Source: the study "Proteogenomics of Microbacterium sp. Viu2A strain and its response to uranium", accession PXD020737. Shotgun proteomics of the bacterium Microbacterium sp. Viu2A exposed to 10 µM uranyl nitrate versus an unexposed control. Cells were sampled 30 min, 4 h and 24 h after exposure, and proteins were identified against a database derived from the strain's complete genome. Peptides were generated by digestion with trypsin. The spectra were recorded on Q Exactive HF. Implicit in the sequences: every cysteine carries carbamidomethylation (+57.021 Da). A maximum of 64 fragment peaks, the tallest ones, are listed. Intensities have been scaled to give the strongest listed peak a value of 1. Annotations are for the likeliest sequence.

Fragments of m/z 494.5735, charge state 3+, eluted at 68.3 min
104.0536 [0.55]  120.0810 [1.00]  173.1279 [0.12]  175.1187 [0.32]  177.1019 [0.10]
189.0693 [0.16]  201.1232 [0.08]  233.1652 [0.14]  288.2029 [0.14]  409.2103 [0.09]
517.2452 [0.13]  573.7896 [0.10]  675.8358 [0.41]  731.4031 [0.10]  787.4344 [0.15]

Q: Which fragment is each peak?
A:
  175.12 y1 +R
  409.21 y6++
  517.25 y8++ +TD
  573.79 y9++ +L
  675.84 y11++ +GF
  189.07 b2 +MG
  104.05 imm M
  120.08 imm F

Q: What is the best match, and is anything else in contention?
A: MGFLTDDELRER
P(correct): 98%

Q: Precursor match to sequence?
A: Calculation gives m/z 494.5733, hence an error of +0.4 ppm.

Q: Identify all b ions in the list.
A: b2.

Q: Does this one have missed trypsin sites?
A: 1, on the C-terminal side of R10.

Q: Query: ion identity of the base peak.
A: At m/z 120.0810: imm F, corresponding to the immonium ion of phenylalanine.